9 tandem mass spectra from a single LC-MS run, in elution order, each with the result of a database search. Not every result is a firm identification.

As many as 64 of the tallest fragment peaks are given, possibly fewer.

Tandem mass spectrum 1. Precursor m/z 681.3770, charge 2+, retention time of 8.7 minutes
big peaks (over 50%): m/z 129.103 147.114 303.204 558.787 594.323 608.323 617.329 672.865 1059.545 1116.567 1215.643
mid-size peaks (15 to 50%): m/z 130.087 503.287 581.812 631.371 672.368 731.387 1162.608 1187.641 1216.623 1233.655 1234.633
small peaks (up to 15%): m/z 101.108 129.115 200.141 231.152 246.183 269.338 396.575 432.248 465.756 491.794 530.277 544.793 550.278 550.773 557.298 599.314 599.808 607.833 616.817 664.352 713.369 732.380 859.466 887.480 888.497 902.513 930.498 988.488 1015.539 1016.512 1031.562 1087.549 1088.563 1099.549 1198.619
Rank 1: KAFQRPMAEGVK (confidence 0.99)
Elemental formula: C60H100N18O16S | Theoretical neutral mass: 1360.7285 Da | Precursor error: +8.0 ppm | Matched intensity: 86% | Protein: fructose-bisphosphate aldolase (C3Y92_01955, A0A4P6HJS8)
Assigned peaks: 101.108 = a1; 129.103 = y1-18; 129.115 = imm R; 130.087 = y1-17; 147.114 = y1; 200.141 = b2; 246.183 = y2; 303.204 = y3; 432.248 = y4; 465.756 = b8^2; 503.287 = y5; 530.277 = b9^2; 550.278 = b10-17^2; 558.787 = b10^2; 581.812 = y10^2; 599.314 = b11-18^2; 599.808 = b11-17^2; 608.323 = b11^2; 617.329 = y11^2; 631.371 = b5; 672.368 = precursor-18^2; 672.865 = precursor-17^2; 713.369 = y7-18; 731.387 = y7; 859.466 = b7; 887.480 = y8; 902.513 = a8; 930.498 = b8; 1015.539 = y9; 1059.545 = b9; 1099.549 = b10-17; 1116.567 = b10; 1162.608 = y10; 1187.641 = a11; 1198.619 = b11-17; 1215.643 = b11; 1216.623 = y11-17; 1233.655 = y11

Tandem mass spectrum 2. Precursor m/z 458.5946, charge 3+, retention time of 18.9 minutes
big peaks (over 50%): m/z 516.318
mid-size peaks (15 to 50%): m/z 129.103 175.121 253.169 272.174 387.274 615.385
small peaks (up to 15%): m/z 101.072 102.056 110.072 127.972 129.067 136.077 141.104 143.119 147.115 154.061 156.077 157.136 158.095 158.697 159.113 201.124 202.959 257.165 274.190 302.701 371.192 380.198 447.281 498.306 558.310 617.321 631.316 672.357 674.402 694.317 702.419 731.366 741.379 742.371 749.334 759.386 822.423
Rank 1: KLGMQNSVELVR (confidence 0.99)
Elemental formula: C58H104N18O18S | Theoretical neutral mass: 1372.7497 Da | Precursor error: +8.9 ppm | Matched intensity: 55% | Protein: DNA-binding response regulator (C3Y92_13405, A0A4P6HNE7)
Assigned peaks: 101.072 = imm Q; 102.056 = imm E; 141.104 = b3-18^2; 158.095 = y1-17; 175.121 = y1; 257.165 = y2-17; 274.190 = y2; 371.192 = b7-18^2; 380.198 = b7^2; 387.274 = y3; 498.306 = y4-18; 516.318 = y4; 558.310 = b5; 615.385 = y5; 672.357 = b6; 702.419 = y6; 741.379 = b7-18; 759.386 = b7

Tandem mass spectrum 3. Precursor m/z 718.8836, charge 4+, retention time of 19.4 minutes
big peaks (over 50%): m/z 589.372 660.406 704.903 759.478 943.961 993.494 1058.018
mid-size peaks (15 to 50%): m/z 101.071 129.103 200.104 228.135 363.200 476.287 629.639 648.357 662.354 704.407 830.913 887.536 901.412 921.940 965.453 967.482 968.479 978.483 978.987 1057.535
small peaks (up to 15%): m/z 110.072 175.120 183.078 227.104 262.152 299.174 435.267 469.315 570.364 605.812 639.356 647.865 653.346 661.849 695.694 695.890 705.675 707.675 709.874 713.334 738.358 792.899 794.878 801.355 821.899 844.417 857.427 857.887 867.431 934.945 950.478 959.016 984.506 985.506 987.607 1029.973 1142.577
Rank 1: AQVIGEHKKHDGDTGSPEVQVALLTSR (confidence 0.90)
Elemental formula: C122H202N38O42 | Theoretical neutral mass: 2871.4839 Da | Precursor error: +7.4 ppm | Matched intensity: 53% | Protein: Small ribosomal subunit protein uS15 (rpsO, A0A4P6HI97)
Assigned peaks: 101.071 = imm Q; 110.072 = imm H; 175.120 = y1; 183.078 = b2-17; 200.104 = b2; 227.104 = int PE; 228.135 = int QV; 262.152 = y2; 299.174 = b3; 363.200 = y3; 435.267 = y8-18^2; 476.287 = y4; 589.372 = y5; 629.639 = b18^3; 660.406 = y6; 759.478 = y7; 821.899 = b16-18^2; 830.913 = b16^2; 887.536 = y8; 934.945 = b18-18^2; 943.961 = b18^2; 993.494 = b19^2; 1057.535 = b20^2; 1142.577 = b22^2

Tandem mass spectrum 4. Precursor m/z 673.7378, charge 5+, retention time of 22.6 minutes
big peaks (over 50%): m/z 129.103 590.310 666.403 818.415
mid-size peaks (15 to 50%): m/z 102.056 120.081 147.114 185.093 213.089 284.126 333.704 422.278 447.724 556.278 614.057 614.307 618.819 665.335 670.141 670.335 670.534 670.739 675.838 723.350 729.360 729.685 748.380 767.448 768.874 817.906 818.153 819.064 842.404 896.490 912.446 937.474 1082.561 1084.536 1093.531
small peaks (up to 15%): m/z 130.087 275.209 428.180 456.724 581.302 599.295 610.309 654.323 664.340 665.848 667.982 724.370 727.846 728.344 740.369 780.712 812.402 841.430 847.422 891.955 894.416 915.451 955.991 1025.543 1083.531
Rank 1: PDTNKPATSPSTQEKVFGEGGGPGEETPFFKK (confidence 0.99)
Elemental formula: C149H226N38O51 | Theoretical neutral mass: 3363.6259 Da | Precursor error: +7.9 ppm | Matched intensity: 80% | Protein: Prephenate dehydrogenase/arogenate dehydrogenase family protein (C3Y92_17740, A0A4P6HNZ2)
Assigned peaks: 102.056 = imm E; 120.081 = imm F; 129.103 = y1-18; 130.087 = y1-17; 147.114 = y1; 185.093 = a2; 213.089 = b2; 275.209 = y2; 284.126 = int PGE; 333.704 = y5^2; 422.278 = y3; 428.180 = b4; 447.724 = b9-18^2; 456.724 = b9^2; 556.278 = b5; 581.302 = y10-18^2; 590.310 = y10^2; 599.295 = b12^2; 610.309 = b17^3; 618.819 = y11^2; 654.323 = b13-18^2; 666.403 = y5; 670.141 = precursor-18^5; 670.335 = precursor-17^5; 670.534 = precursor-17^5+i; 670.739 = precursor-17^5+2i; 675.838 = y13^2; 724.370 = b7; 727.846 = b14^2; 728.344 = b14^2+i; 729.360 = b22^3; 740.369 = y14^2; 767.448 = y6; 768.874 = y15^2; 780.712 = b24^3; 818.415 = y23^3; 841.430 = b16^2; 842.404 = y16^2; 847.422 = y24^3; 891.955 = y17^2; 896.490 = y7; 912.446 = b9; 955.991 = y18^2; 1025.543 = y8; 1082.561 = y9; 1084.536 = y20^2; 1093.531 = b22^2

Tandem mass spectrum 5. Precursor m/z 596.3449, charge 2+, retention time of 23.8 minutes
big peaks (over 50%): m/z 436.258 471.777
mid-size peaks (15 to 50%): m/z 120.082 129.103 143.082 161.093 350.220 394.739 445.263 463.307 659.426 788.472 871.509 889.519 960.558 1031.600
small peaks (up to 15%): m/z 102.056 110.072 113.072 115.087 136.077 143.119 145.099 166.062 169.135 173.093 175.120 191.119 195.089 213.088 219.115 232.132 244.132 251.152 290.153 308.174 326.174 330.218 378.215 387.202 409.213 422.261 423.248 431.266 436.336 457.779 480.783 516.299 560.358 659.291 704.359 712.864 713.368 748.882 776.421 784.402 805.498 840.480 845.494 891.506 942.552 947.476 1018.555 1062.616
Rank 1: IHVLPVETAAAA (confidence 0.99)
Elemental formula: C54H90N14O16 | Theoretical neutral mass: 1190.6659 Da | Precursor error: +7.8 ppm | Matched intensity: 71% | Protein: Large ribosomal subunit protein bL27 (rpmA, A0A4P6HGY1)
Assigned peaks: 102.056 = imm E; 110.072 = imm H; 143.082 = y2-18; 145.099 = int TA-28; 161.093 = y2; 173.093 = int TA; 232.132 = y3; 244.132 = int TAA; 251.152 = b2; 326.174 = int PVE; 330.218 = b6^2; 350.220 = b3; 394.739 = b7^2; 436.258 = b8-18^2; 445.263 = b8^2; 463.307 = b4; 471.777 = b9-18^2; 480.783 = b9^2; 516.299 = b10^2; 560.358 = b5; 659.426 = b6; 788.472 = b7; 871.509 = b8-18; 889.519 = b8; 942.552 = b9-18; 960.558 = b9; 1031.600 = b10

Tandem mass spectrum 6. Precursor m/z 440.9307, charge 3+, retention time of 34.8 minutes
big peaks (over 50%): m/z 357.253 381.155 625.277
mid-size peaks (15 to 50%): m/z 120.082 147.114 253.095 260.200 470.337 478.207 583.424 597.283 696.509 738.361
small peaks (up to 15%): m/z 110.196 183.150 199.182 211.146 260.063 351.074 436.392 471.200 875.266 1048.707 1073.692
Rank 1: DHGAPFILLPLK (confidence 0.99)
Elemental formula: C64H101N15O15 | Theoretical neutral mass: 1319.7602 Da | Precursor error: +7.6 ppm | Matched intensity: 85% | Protein: Methionine synthase (C3Y92_10120, A0A4V0YQU9)
Assigned peaks: 120.082 = imm F; 147.114 = y1; 183.150 = int LP-28; 211.146 = int LP; 253.095 = b2; 260.200 = y2; 357.253 = y3; 381.155 = b4; 470.337 = y4; 478.207 = b5; 583.424 = y5; 597.283 = a6; 625.277 = b6; 696.509 = y6; 738.361 = b7

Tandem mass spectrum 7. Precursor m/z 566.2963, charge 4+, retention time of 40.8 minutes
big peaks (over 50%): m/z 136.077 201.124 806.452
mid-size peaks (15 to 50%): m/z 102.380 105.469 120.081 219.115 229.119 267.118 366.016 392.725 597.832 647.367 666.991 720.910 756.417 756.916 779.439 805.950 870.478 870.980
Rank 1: DLYMEVAFVTGEKFSEKLR (confidence 0.90)
Elemental formula: C103H160N24O31S | Theoretical neutral mass: 2261.1402 Da | Precursor error: +7.0 ppm | Matched intensity: 83% | Protein: Phenylacetate--CoA ligase family protein (C3Y92_07680, A0A4P6HKR7)
Assigned peaks: 120.081 = imm F; 136.077 = imm Y; 201.124 = a2; 219.115 = int AF; 229.119 = b2; 597.832 = y10^2; 647.367 = y11^2; 720.910 = y12^2; 756.417 = y13^2; 756.916 = y13^2+i; 779.439 = y6; 805.950 = y14^2; 806.452 = y14^2+i; 870.478 = y15^2; 870.980 = y15^2+i

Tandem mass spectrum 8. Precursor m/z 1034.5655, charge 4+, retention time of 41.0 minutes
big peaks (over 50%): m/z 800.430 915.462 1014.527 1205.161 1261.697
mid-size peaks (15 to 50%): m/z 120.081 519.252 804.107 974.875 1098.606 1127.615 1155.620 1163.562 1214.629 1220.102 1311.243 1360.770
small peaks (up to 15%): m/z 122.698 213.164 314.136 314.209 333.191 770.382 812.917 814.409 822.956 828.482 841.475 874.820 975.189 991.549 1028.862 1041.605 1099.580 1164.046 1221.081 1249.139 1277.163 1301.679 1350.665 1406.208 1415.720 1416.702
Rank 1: SLIIMNRPSLDKFQPQLVDGGVLVVNSSLVDPALADASR (confidence 0.90)
Elemental formula: C182H304N50O57S | Theoretical neutral mass: 4134.2147 Da | Precursor error: +4.4 ppm | Matched intensity: 70% | Protein: 2-oxoacid:ferredoxin oxidoreductase subunit gamma (C3Y92_16775, A0A4P6I4B2)
Assigned peaks: 120.081 = imm F; 314.209 = b3; 333.191 = y3; 519.252 = y5; 800.430 = y8; 828.482 = b7; 841.475 = b23^3; 915.462 = y9; 991.549 = b17^2; 1014.527 = y10; 1098.606 = b19^2; 1127.615 = y11; 1155.620 = b21^2; 1205.161 = b22^2; 1214.629 = y12; 1261.697 = b23^2; 1301.679 = y13; 1311.243 = b24^2; 1360.770 = b25^2; 1415.720 = y14

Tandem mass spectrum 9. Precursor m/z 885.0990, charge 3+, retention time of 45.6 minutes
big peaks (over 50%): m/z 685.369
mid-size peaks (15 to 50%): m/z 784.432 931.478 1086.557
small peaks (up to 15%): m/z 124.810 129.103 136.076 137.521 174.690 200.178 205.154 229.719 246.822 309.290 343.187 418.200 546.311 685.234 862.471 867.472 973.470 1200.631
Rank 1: EKLDDAVAMIIYDNMM[Oxidation]VPGINER (confidence 0.80); or EKLDDAVAMIIYDNM[Oxidation]MVPGINER (confidence 0.10)
Protein: Heterodisulfide reductase subunit A (C3Y92_17695, A0A4P6HU23)
Assigned peaks under the best match: 136.076 = imm Y; 343.187 = y6^2; 418.200 = y3; 685.369 = y6; 784.432 = y7; 867.472 = y8-64; 931.478 = y8; 973.470 = b9; 1086.557 = b10

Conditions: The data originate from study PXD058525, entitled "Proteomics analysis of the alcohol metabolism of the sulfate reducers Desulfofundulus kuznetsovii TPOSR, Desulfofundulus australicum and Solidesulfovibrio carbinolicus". Sample details: material: cells; genotype: wild type; treatment: electron donor: ethanol; dose: 20 mM; medium: sulfate basal medium with cobalt and vitamin B12; time: mid-exponential phase. The digest was prepared with trypsin. The peptide ions were fragmented by HCD; the mass spectrometer was Orbitrap Exploris 480.